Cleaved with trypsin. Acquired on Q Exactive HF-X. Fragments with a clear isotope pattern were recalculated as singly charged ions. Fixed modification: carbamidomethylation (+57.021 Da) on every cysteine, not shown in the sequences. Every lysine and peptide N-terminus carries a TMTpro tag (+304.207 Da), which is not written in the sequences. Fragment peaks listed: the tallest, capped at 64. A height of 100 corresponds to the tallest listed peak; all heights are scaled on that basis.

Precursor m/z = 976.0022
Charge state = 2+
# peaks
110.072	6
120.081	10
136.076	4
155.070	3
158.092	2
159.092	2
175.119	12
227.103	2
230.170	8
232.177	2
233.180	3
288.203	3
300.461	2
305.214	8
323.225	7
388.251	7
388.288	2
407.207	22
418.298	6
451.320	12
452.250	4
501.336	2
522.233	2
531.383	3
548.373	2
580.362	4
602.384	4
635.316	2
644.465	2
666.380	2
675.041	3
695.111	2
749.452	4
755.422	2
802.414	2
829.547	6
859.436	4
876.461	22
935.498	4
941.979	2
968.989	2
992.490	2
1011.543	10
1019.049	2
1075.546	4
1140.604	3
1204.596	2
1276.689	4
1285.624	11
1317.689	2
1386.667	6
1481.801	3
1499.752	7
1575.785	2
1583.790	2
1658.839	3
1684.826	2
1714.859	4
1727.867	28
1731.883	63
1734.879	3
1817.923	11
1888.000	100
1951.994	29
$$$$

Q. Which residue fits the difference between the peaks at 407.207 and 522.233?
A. They sit 115.026 apart, and that matches aspartate (D) (residue mass 115.027).

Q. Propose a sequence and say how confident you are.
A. M[+15.9949]LTFFDQILDTMR
Probability: 99%

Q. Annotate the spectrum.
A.
mz,ion
175.12,y1
407.21,y3
522.23,y4
635.32,y5
876.46,y7
1285.62,y10
1386.67,y11
1499.75,y12
452.25,b1
666.38,b3
1075.55,b6
158.09,y1-NH3
859.44,y7-NH3
501.34,b2-CH4SO
602.38,b3-CH4SO
749.45,b4-CH4SO
1011.54,b6-CH4SO
120.08,imm(F)
305.21,tag ion

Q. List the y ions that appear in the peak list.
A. y1, y3, y4, y5, y7, y10, y11 and y12.

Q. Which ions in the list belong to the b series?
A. b1, b3 and b6.

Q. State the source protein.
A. Translation initiation factor IF-3, mitochondrial isoform X1 (MTIF3, A0A9F5N6R9), residues 223 to 235.

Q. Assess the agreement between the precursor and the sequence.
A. That is an error of -0.9 ppm, since the calculated m/z is 976.0030.